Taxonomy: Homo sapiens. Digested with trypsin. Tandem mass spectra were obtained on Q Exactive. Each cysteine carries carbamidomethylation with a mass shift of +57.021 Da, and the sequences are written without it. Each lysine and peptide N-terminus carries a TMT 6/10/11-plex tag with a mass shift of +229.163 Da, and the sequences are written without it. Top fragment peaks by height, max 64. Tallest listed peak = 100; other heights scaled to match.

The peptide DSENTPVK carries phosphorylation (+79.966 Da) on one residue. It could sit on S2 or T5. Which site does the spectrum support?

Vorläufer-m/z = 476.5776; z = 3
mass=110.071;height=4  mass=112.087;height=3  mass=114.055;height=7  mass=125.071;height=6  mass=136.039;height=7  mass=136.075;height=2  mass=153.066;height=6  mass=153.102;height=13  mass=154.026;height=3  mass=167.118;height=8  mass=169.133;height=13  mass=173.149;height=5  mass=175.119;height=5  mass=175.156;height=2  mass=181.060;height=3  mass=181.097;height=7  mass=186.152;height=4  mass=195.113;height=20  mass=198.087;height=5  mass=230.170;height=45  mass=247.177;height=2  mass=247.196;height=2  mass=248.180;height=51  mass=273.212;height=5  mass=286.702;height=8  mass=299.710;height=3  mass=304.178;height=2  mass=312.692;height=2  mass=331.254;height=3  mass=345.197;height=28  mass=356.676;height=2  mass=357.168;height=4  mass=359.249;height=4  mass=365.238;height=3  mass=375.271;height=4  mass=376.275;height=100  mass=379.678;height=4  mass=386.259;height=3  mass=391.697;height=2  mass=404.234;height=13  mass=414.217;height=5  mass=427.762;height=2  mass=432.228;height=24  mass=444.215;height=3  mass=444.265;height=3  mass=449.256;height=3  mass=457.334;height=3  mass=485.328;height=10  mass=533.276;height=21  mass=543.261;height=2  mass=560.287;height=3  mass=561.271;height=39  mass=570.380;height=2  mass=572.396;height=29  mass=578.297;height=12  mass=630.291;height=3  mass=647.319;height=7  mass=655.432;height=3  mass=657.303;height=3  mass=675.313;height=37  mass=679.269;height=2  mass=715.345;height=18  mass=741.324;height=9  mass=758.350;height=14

On the basis of b2 at 432.228, b3 at 561.271 and b4 at 675.313, the site that fits is T5, not S2. The site turns out to be T5: DSENT[Phospho]PVK.

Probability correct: 99%
Ions assigned: 376.275 = y1, 572.396 = y3, 286.702 = y3 2+, 345.197 = b1, 432.228 = b2, 561.271 = b3, 675.313 = b4, 359.249 = y1-NH3, 457.334 = y2-H2O, 655.432 = y4-H3PO4, 414.217 = b2-H2O, 543.261 = b3-H2O, 657.303 = b4-H2O, 758.350 = b5-H3PO4, 404.234 = a2, 533.276 = a3, 647.319 = a4, 230.170 = whole tag